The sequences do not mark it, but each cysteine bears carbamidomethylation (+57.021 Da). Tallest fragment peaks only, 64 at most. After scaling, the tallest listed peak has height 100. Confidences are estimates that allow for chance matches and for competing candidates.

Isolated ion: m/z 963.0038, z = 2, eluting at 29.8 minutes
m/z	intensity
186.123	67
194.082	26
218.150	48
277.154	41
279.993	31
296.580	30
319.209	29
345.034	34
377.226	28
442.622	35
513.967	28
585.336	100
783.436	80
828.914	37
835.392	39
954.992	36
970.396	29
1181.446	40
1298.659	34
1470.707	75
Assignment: GVIGKGDGSLEEPTPNGVAK (0.90)
Mods: none | Calculated monoisotopic mass: 1923.9902 Da | Bond coverage: 5 of 19 | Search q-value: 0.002 | Order taken from the database: G1-K5, G6-D7, G8-E12, P13-T14, P15-V18, A19-K20
Peak annotations: 585.336 = y6 | 783.436 = y8 | 1470.707 = y15 | 218.150 = y2 | 1298.659 = y13

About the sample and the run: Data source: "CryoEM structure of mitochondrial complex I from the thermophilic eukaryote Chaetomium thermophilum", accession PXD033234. Source organism: Thermochaetoides thermophila. Sample details: material: purified mitochondrial complex I. The enzyme used for digestion was trypsin. Instrument used: Orbitrap Fusion Lumos. Fragmentation used: HCD.